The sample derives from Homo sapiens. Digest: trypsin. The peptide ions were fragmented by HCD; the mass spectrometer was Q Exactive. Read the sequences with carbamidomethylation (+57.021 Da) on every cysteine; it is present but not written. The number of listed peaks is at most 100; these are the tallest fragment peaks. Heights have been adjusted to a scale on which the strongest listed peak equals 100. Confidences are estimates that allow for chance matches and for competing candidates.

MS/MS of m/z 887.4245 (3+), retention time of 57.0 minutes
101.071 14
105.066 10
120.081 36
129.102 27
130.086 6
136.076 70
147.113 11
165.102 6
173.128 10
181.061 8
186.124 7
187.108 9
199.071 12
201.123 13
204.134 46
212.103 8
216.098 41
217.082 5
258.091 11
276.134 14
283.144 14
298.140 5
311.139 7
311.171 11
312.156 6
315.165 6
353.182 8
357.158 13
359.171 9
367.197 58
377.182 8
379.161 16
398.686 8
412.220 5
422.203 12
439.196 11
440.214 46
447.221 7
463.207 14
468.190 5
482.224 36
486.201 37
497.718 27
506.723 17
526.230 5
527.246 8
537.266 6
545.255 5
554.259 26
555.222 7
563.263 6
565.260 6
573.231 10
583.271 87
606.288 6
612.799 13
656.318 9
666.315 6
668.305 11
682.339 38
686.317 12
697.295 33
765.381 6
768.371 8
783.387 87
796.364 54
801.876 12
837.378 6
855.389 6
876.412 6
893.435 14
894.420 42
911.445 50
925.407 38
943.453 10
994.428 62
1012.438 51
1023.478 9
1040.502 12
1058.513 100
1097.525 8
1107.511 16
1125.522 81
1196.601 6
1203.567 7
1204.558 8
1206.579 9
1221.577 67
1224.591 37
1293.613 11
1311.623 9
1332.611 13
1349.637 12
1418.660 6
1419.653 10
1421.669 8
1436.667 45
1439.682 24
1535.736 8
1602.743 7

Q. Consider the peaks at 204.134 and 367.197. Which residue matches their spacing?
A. The peaks are 163.063 apart, matching tyrosine (Y) with residue mass 163.063.

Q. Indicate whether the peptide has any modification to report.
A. Yes, the peptide has cyclisation to pyroglutamate on the N-terminus.

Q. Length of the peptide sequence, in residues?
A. Residues: 23.

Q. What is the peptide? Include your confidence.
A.
* [-17.0265]-QAKEPCVESLVSQYFQTVTDYGK	very strong, 99%

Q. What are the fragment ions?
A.
101.071 → imm(Q)
120.081 → imm(F)
129.102 → y1-H2O
130.086 → y1-NH3
136.076 → imm(Y)
147.113 → y1
173.128 → int SL-CO
186.124 → y2-H2O
187.108 → y2-NH3
199.071 → int ES-H2O
201.123 → int SL
204.134 → y2
216.098 → int SQ
217.082 → int ES
258.091 → int PC
276.134 → int FQ
283.144 → int YF-CO
311.139 → int YF
311.171 → b3
315.165 → int VSQ
357.158 → int PCV
359.171 → int FQT-H2O
367.197 → y3
377.182 → int FQT
379.161 → int SQY
398.686 → b7 2+
412.220 → a4
422.203 → b4-H2O
439.196 → int QYF
440.214 → b4
447.221 → y8-H2O 2+
463.207 → b8 2+
482.224 → y4
486.201 → int EPCV
497.718 → b9-H2O 2+
506.723 → b9 2+
526.230 → int SQYF
537.266 → b5
554.259 → b10-H2O 2+
563.263 → b10 2+
565.260 → y5-H2O
573.231 → int PCVES
583.271 → y5
612.799 → b11 2+
656.318 → b12 2+
666.315 → y11-H2O 2+
682.339 → y6
686.317 → int PCVESL
697.295 → b6
765.381 → y7-H2O
768.371 → y13 2+
783.387 → y7
796.364 → b7
801.876 → b14 2+
893.435 → y8-H2O
894.420 → y8-NH3
911.445 → y8
925.407 → b8
994.428 → b9-H2O
1012.438 → b9
1040.502 → y9-H2O
1058.513 → y9
1097.525 → a10
1107.511 → b10-H2O
1125.522 → b10
1196.601 → a11
1203.567 → y10-H2O
1204.558 → y10-NH3
1206.579 → b11-H2O
1221.577 → y10
1224.591 → b11
1293.613 → b12-H2O
1311.623 → b12
1332.611 → y11-NH3
1349.637 → y11
1418.660 → y12-H2O
1419.653 → y12-NH3
1421.669 → b13-H2O
1436.667 → y12
1439.682 → b13
1535.736 → y13
1602.743 → b14

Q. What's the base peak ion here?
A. The ion y9 accounts for m/z 1058.513: the last 9 residues (FQTVTDYGK), charge 1+.

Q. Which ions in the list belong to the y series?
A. y1, y2, y3, y4, y5, y6, y7, y8, y9, y10, y11, y12 and y13.

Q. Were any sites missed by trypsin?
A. Total missed: 1 (after K3).